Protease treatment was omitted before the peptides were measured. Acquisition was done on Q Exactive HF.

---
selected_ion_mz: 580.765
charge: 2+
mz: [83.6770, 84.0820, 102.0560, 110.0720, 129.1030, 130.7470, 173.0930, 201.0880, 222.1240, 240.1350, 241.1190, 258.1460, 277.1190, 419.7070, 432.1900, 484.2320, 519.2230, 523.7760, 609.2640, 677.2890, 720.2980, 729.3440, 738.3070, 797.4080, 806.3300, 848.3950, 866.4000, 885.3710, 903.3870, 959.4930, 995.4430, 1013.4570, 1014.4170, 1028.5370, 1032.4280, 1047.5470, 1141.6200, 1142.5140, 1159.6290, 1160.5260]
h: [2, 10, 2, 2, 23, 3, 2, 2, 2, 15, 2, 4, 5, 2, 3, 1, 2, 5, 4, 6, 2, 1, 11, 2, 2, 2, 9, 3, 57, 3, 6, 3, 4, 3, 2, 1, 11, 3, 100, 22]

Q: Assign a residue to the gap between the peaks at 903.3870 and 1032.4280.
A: A gap of 129.0410 fits glutamate (E), residue mass 129.0426.

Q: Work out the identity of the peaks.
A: {"y3 +HEF": 432.1900, "y4 +S": 519.2230, "y6 +GT": 677.2890, "y7 +E": 806.3300, "y8 +P": 903.3870, "y9 +E": 1032.4280, "b2 +KE": 258.1460, "b4 +PE": 484.2320, "b7 +GTS": 729.3440, "b8 +H": 866.4000, "b9 +E": 995.4430, "y2-H2O": 277.1190, "y8-H2O": 885.3710, "y9-H2O": 1014.4170, "b2-H2O": 240.1350, "b2-NH3": 241.1190, "b8-H2O": 848.3950, "parent": 1160.5260, "PEGTSH internal": 609.2640, "imm. K-NH3": 84.0820, "imm. E": 102.0560, "imm. H": 110.0720}

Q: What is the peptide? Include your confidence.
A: KEPEGTSHEF 0.99

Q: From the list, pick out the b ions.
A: b2, b4, b7, b8 and b9.

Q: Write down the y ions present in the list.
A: y3, y4, y6, y7, y8 and y9.